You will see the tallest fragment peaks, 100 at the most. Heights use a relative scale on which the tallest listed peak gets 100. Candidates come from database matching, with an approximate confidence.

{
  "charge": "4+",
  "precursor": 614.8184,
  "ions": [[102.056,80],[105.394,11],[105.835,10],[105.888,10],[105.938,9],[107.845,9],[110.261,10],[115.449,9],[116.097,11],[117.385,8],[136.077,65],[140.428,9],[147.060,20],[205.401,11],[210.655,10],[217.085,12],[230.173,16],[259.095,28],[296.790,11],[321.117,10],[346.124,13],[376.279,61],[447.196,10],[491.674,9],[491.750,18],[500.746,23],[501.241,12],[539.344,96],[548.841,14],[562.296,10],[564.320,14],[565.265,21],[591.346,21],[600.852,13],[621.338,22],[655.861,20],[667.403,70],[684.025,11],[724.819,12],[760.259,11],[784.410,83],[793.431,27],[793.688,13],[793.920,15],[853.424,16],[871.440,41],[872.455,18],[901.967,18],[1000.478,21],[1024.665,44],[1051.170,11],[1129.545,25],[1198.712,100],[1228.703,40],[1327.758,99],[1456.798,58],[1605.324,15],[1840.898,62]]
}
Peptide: IIHEAGYSEEEC[Propionamide]K[TMT6plex]QYK[TMT6plex], probability 99%
Chemical formula: C103[13C]8H172N24[15N]2O34S
Calculated mass: 2455.2459 Da
Error: -0.6 ppm
Intensity explained: 67%
Cleavages seen: 11 of 15
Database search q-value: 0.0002
Source protein: Guanine nucleotide-binding protein G(i) subunit alpha-1 (Gnai1, B2RSH2)
Residues: 55-70
Organism: Mus musculus
Residues the ladder does not order: I1-A5
Peak labels: {"1198.712": "y5", "1327.758": "y6", "539.344": "y2", "784.410": "b7", "102.056": "Imm-E", "667.403": "y3", "136.077": "Imm-Y", "376.279": "y1", "1456.798": "y7", "1024.665": "y4", "871.440": "b8", "259.095": "internal-EE", "793.431": "y8++", "500.746": "b9++", "621.338": "b6", "591.346": "y5-NH3++", "565.265": "b10++", "1000.478": "b9", "655.861": "y6-NH3++", "230.173": "intact tag", "853.424": "b8-H2O", "564.320": "b5", "217.085": "internal-SE"}

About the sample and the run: organism=Mus musculus. The sample: material: brain myelin; mixed conditions: wild type and FA2H knockout at 6, 13 and 17 months. Protein cleavage by trypsin. For these measurements the instrument was LTQ Orbitrap Velos. Fragment peaks have been charge-reduced to 1+ wherever their charge could be determined.